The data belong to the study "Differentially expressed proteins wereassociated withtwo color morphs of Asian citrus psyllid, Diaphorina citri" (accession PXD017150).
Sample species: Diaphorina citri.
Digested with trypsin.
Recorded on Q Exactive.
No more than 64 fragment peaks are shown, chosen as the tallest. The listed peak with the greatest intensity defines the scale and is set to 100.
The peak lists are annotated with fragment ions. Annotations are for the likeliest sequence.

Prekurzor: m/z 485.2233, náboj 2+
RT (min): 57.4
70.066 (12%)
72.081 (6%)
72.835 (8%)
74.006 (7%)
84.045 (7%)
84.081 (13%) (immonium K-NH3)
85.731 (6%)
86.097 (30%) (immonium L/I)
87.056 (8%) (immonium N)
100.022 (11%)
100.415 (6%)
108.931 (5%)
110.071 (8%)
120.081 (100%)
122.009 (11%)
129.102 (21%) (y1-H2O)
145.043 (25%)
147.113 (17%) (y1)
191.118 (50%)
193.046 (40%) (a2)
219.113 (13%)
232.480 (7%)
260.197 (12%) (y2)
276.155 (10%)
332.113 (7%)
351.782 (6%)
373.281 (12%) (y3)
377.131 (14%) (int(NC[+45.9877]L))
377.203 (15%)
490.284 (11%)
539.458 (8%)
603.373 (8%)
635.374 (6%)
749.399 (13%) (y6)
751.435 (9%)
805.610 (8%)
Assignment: AC[+45.9877]NC[+45.9877]LLLK - 99%
Molecular formula: C39H72N10O10S4
Calculated mass: 968.4316 Da
Error: +0.5 ppm
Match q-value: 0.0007
From protein: Enolase (LOC103518187, A0A3Q0JGQ6)
Protein positions: 357-364
Taxon: Diaphorina citri
Neutral mass: 968.432 Da
Order not shown by the fragments: A1-C2, N3-L5